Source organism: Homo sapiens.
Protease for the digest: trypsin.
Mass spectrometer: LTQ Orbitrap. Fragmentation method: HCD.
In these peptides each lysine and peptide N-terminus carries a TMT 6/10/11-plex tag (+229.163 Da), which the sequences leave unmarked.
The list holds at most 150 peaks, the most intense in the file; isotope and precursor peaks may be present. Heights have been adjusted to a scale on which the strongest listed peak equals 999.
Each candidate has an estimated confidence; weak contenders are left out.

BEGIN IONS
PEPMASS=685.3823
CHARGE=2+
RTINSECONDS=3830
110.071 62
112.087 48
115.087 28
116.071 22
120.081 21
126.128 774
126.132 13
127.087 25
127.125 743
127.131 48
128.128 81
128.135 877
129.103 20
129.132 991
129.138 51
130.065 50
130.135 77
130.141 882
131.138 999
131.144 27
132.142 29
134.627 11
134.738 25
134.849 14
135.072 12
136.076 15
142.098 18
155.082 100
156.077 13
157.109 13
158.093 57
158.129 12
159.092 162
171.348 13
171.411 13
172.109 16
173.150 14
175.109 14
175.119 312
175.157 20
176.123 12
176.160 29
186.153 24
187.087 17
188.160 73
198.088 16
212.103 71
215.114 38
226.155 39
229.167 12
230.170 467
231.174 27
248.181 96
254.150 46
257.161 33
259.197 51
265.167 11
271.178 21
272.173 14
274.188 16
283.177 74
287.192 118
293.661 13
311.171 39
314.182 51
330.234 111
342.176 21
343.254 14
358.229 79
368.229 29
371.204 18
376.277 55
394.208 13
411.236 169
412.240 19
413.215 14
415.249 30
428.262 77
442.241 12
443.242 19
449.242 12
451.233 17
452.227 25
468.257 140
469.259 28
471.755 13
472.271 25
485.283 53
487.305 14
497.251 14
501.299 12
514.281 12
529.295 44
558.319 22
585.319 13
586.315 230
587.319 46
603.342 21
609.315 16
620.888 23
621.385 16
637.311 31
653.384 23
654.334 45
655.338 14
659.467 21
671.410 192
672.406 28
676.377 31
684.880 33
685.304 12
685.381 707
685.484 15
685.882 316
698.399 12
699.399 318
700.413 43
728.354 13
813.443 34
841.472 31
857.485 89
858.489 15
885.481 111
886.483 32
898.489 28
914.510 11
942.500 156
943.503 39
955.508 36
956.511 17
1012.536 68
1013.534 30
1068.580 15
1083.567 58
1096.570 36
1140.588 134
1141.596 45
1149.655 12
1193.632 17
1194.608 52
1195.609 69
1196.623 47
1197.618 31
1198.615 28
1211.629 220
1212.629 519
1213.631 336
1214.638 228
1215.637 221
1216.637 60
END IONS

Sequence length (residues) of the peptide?
It contains 13 residues.

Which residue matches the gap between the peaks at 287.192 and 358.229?
That is a gap of 71.037, so it matches alanine (A) (residue mass 71.037).

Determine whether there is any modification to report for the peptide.
Nope.

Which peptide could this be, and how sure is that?
GAGGGGLWGPGVR (99%)

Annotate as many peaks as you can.
112.087 is imm(R-NH3), 126.128 is reporter ion, 126.132 is reporter ion, 127.087 is int. GP-CO, 127.125 is reporter ion, 127.131 is reporter ion, 128.128 is reporter ion, 128.135 is reporter ion, 129.132 is reporter ion, 129.138 is reporter ion, 130.135 is reporter ion, 130.141 is reporter ion, 131.138 is reporter ion, 131.144 is reporter ion, 132.142 is reporter ion M+1, 155.082 is int. GP, 157.109 is y1-H2O, 158.093 is y1-NH3, 159.092 is imm(W), 175.119 is y1, 176.123 is y1 M+1, 212.103 is int. GPG, 230.170 is whole tag, 231.174 is whole tag M+1, 254.150 is int. PGV, 257.161 is y2-NH3, 259.197 is a1, 274.188 is y2, 287.192 is b1, 311.171 is int. GPGV, 314.182 is y3-NH3, 330.234 is a2, 358.229 is b2, 411.236 is y4-NH3, 412.240 is y4-NH3 M+1, 415.249 is b3, 428.262 is y4, 468.257 is y5-NH3, 469.259 is y5-NH3 M+1, 472.271 is b4, 485.283 is y5, 501.299 is a5, 529.295 is b5, 558.319 is a6, 586.315 is b6, 587.319 is b6 M+1, 654.334 is y6-NH3, 655.338 is y6-NH3 M+1, 676.377 is parent-H2O²⁺, 685.381 is parent²⁺, 685.882 is parent²⁺ M+1, 699.399 is b7, 841.472 is y8, 857.485 is a8, 858.489 is a8 M+1, 885.481 is b8, 886.483 is b8 M+1, 898.489 is y9, 914.510 is a9, 942.500 is b9, 943.503 is b9 M+1, 955.508 is y10, 956.511 is y10 M+1, 1012.536 is y11, 1013.534 is y11 M+1, 1068.580 is a11, 1083.567 is y12, 1096.570 is b11